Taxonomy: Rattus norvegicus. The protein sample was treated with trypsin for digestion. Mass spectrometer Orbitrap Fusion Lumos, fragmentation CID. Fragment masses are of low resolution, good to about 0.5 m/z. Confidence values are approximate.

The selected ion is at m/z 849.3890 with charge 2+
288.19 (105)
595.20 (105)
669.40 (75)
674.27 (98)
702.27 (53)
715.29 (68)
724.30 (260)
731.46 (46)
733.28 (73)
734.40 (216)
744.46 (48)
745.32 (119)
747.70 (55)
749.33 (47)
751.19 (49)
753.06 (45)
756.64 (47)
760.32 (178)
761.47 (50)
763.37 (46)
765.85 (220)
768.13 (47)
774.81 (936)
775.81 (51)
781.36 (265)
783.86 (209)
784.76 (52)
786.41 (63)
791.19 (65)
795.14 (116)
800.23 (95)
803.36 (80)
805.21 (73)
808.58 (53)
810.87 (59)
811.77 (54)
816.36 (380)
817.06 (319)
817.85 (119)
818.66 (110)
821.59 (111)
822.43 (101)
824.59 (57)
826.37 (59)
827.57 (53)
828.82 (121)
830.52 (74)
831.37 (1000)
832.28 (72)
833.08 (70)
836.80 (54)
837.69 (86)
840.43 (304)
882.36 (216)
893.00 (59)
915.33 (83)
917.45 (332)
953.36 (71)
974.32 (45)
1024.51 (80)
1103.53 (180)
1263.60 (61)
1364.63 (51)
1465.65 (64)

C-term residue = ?
Residue: leucine or isoleucine (L/I).

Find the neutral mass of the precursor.
A neutral mass of 1696.763 Da follows from (m/z − 1.00728) × 2.

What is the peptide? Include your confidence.
1. [TMT6plex]-DAEEAATGEC[Carbamidomethyl]TTTL (near certain)

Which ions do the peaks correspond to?
816.36 = b6 | 917.45 = b7 | 840.43 = p-H2O++ | 781.36 = y7 | 724.30 = y6 | 882.36 = y8 | 1103.53 = b9 | 745.32 = b5 | 595.20 = y5 | 674.27 = b4 | 1024.51 = y10 | 953.36 = y9 | 1465.65 = b12 | 1263.60 = b10 | 1364.63 = b11 | 763.37 = y7-H2O | 974.32 = b8

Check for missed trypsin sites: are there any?
No site was missed.

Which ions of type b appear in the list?
b4, b5, b6, b7, b8, b9, b10, b11 and b12.

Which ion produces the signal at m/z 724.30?
The peak at m/z 724.30 is assigned to y6, which represents the last 6 residues (ECTTTL), charge 1+.

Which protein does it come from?
T-kininogen 1 (Map1, P01048), residues 98 to 111; the same sequence is also encoded elsewhere (other genes: 4).